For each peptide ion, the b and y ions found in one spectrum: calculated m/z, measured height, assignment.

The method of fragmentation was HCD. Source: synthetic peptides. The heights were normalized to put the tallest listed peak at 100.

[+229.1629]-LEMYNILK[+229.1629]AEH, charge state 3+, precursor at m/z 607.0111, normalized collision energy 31
156.077 79 y1
285.119 14 y2
356.156 21 y3
357.211 7 y4²⁺
413.753 14 y5²⁺
472.297 14 b2
603.337 36 b3
713.414 29 y4
732.438 50 b8²⁺
766.401 21 b4
767.957 36 b9²⁺
826.498 29 y5
832.478 100 b10²⁺
880.444 43 b5
993.528 14 b6

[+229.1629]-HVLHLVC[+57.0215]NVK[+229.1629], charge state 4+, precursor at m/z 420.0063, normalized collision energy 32
290.194 1 b3²⁺
310.203 1 b6³⁺
358.724 78 b4²⁺
367.229 5 b1
376.276 100 y1
415.266 55 b5²⁺
464.800 26 b6²⁺
466.298 6 b2
475.344 7 y2
544.815 10 b7²⁺
579.382 22 b3
589.387 2 y3
601.837 9 b8²⁺
716.440 10 b4
829.525 2 b5
928.593 1 b6

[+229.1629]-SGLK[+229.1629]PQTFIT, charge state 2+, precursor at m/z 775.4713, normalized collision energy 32
233.150 1 y2
317.202 5 b1
374.224 2 b2
487.308 4 b3
532.321 1 y7²⁺
535.342 15 b6²⁺
585.866 34 b7²⁺
659.400 100 b8²⁺
706.377 6 y6
715.942 91 b9²⁺
844.566 11 b4
1063.635 2 y7
1069.677 1 b6
1233.740 1 y9

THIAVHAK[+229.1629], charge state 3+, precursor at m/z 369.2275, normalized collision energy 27
224.160 2 y2²⁺
239.114 55 b2
292.690 83 y3²⁺
330.185 15 b6²⁺
342.224 18 y4²⁺
352.198 12 b3
365.703 2 b7²⁺
376.276 40 y1
377.742 27 y5²⁺
423.235 17 b4
434.284 65 y6²⁺
447.313 100 y2
502.814 5 y7²⁺
522.303 19 b5
584.372 18 y3
683.440 2 y4
754.477 3 y5

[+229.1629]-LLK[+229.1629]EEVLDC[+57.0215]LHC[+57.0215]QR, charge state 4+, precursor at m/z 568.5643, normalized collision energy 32
175.119 7 y1
300.637 35 y4²⁺
303.178 7 y2
343.254 4 b1
357.179 8 y5²⁺
407.302 5 b3²⁺
437.195 34 y6²⁺
456.338 2 b2
463.208 50 y3
471.823 12 b4²⁺
494.708 7 y7²⁺
536.344 52 b5²⁺
551.250 3 y8²⁺
585.879 65 b6²⁺
600.267 70 y4
600.784 1 y9²⁺
603.683 6 b11³⁺
642.421 25 b7²⁺
643.668 4 y13³⁺
657.027 3 b12³⁺
699.713 6 b13³⁺
699.934 100 b8²⁺
713.351 13 y5
779.949 51 b9²⁺
836.491 18 b10²⁺
873.382 10 y6
908.456 1 y12²⁺
988.409 13 y7
1101.493 6 y8
1200.561 1 y9

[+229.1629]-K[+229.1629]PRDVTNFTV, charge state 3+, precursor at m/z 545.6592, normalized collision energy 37
118.086 10 y1
219.134 20 y2
294.218 2 b1²⁺
420.795 2 b3²⁺
478.308 12 b4²⁺
527.842 2 b5²⁺
578.366 7 b6²⁺
587.428 3 b1
635.388 100 b7²⁺
708.922 18 b8²⁺
759.446 3 b9²⁺
1269.768 1 b7

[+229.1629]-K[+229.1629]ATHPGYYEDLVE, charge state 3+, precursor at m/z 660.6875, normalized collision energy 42
148.060 22 y1
247.129 12 y2
294.218 2 b1²⁺
329.736 3 b2²⁺
380.260 18 b3²⁺
448.790 100 b4²⁺
497.316 4 b5²⁺
525.827 34 b6²⁺
587.428 7 b1
607.358 20 b7²⁺
658.465 6 b2
688.890 6 b8²⁺
753.411 5 b9²⁺
759.513 11 b3
810.925 18 b10²⁺
896.572 15 b4

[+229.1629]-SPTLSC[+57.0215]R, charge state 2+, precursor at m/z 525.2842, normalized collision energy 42
175.119 100 y1
317.202 80 b1
335.150 8 y2
422.182 11 y3
515.303 72 b3
535.266 11 y4
628.387 42 b4
636.313 15 y5
715.419 23 b5
733.366 62 y6

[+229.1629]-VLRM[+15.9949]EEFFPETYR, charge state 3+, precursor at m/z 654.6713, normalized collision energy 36
175.119 57 y1
299.716 24 b3²⁺
329.239 11 b1
333.166 28 y5²⁺
338.182 8 y2
373.233 1 b4²⁺
406.701 4 y6²⁺
437.755 5 b5²⁺
439.230 41 y3
442.323 11 b2
502.276 7 b6²⁺
568.273 11 y4
575.810 10 b7²⁺
598.424 2 b3
649.344 24 b8²⁺
665.325 100 y5
697.871 2 b9²⁺
762.392 11 b10²⁺
812.394 35 y6
812.916 5 b11²⁺
817.388 2 y12²⁺
959.462 37 y7
1088.505 21 y8
1217.547 13 y9
1297.681 4 b8

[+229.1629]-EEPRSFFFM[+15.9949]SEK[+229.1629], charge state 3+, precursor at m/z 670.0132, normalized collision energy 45
359.213 55 b1
371.208 17 b4²⁺
376.276 40 y1
414.724 7 b5²⁺
488.255 100 b2
505.318 37 y2
561.793 6 b7²⁺
585.308 6 b3
592.350 39 y3
635.327 8 b8²⁺
739.386 1 y4
741.409 2 b4
886.454 2 y5
975.510 3 b6
1122.578 3 b7
1269.646 4 b8
1632.757 3 b11

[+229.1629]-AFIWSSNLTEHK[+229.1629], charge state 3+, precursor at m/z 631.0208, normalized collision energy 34
257.171 70 y2²⁺
301.207 10 b1
321.692 12 y3²⁺
372.216 33 y4²⁺
376.276 83 y1
428.758 17 y5²⁺
448.276 25 b2
485.780 8 y6²⁺
513.335 100 y2
529.296 8 y7²⁺
561.360 75 b3
572.812 6 y8²⁺
642.377 59 y3
665.851 6 y9²⁺
722.393 2 y10²⁺
743.425 74 y4
747.439 38 b4
758.393 6 b11²⁺
795.927 3 y11²⁺
834.471 28 b5
856.509 11 y5
921.503 20 b6
970.552 6 y6
1035.546 45 b7
1057.584 5 y7
1144.616 6 y8
1148.630 10 b8
1249.678 6 b9
1330.695 2 y9
1378.720 5 b10

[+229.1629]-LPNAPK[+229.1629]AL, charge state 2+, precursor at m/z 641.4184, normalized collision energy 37
329.228 1 y4²⁺
343.254 100 b1
440.307 2 b2
470.295 7 y7²⁺
540.352 8 b6²⁺
554.350 8 b3
560.397 3 y3
575.871 5 b7²⁺
625.387 15 b4
657.450 54 y4
728.487 14 y5
842.530 6 y6
939.582 70 y7

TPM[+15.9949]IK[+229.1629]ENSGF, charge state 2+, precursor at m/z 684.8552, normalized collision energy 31
166.086 12 y1
199.108 18 b2
223.108 6 y2
310.140 9 y3
346.143 15 b3
408.746 10 b5²⁺
459.227 6 b4
473.267 11 b6²⁺
530.289 13 b7²⁺
573.805 19 b8²⁺
634.331 69 y9²⁺
816.485 14 b5
910.483 100 y6
945.528 9 b6
1023.567 73 y7
1170.603 31 y8